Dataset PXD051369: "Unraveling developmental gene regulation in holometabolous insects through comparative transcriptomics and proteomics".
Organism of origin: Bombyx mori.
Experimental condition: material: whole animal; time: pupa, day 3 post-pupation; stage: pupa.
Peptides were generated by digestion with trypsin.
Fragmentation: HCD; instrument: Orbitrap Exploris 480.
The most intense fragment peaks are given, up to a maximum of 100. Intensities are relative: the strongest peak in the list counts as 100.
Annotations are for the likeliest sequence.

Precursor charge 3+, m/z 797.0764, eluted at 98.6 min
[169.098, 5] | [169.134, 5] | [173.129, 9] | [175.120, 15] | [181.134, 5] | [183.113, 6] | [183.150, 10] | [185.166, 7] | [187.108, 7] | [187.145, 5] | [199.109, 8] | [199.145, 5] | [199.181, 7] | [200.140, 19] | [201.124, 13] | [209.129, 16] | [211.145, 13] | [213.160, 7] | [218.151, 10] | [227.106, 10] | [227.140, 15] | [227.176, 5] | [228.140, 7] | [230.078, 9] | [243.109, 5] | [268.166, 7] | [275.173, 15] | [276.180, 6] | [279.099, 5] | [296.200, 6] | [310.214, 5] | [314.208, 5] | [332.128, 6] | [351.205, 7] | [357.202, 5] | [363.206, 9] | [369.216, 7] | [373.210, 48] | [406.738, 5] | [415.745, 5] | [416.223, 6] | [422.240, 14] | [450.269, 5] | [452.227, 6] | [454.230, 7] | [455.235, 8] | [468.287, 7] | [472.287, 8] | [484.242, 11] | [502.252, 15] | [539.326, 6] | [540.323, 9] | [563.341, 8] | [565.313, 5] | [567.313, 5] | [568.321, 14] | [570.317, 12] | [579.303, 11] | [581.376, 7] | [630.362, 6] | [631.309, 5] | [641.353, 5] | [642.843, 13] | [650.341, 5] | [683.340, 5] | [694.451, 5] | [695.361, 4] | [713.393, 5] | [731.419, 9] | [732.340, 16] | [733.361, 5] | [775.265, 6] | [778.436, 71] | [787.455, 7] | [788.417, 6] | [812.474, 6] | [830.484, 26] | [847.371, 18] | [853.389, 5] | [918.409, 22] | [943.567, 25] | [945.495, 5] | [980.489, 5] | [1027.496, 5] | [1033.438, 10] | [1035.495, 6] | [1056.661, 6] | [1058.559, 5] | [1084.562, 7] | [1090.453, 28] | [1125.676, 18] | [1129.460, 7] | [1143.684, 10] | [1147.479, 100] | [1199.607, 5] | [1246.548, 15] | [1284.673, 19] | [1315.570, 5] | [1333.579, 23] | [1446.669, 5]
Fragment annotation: 373.21 -> y3 +PEK; 187.11 -> y3(2+); 502.25 -> y4 +E; 732.34 -> y6 +TE; 847.37 -> y7 +D; 918.41 -> y8 +A; 1033.44 -> y9 +D; 1090.45 -> y10 +G; 1147.48 -> y11 +G; 1246.55 -> y12 +V; 1333.58 -> y13 +S; 1446.67 -> y14 +L; 200.14 -> b2 +AK; 363.21 -> b3 +Y; 630.36 -> b6 +PGL; 731.42 -> b7 +T; 830.48 -> b8 +V; 415.75 -> b8(2+); 943.57 -> b9 +L; 472.29 -> b9(2+); 1056.66 -> b10 +L; 1143.68 -> b11 +S; 484.24 -> y4-18; 1129.46 -> y11-18; 1315.57 -> y13-18; 183.11 -> b2-17; 713.39 -> b7-18; 357.20 -> b7-18(2+); 812.47 -> b8-18; 406.74 -> b8-18(2+); 1125.68 -> b11-18; 563.34 -> b11-18(2+); 173.13 -> TV-28 internal; 185.17 -> VL-28 internal; 199.11 -> EP-28 internal; 199.18 -> LL-28 internal; 201.12 -> TV internal; 213.16 -> VL internal; 227.11 -> EP internal; 227.18 -> LL internal; 230.08 -> GGD internal; 268.17 -> PGL internal; 296.20 -> LTV-18 internal; 314.21 -> LTV internal; 369.22 -> PGLT internal; 468.29 -> PGLTV internal
Best candidate: AKYPGLTVLLSVGGDADTEEPEK [99%]
Modifications: none
Elemental formula: C105H169N25O38
Matched intensity: 56%
Bond coverage: 16 of 22
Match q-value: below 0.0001
Order taken from the database: A1-K2, P4-L6, T18-E19, P21-K23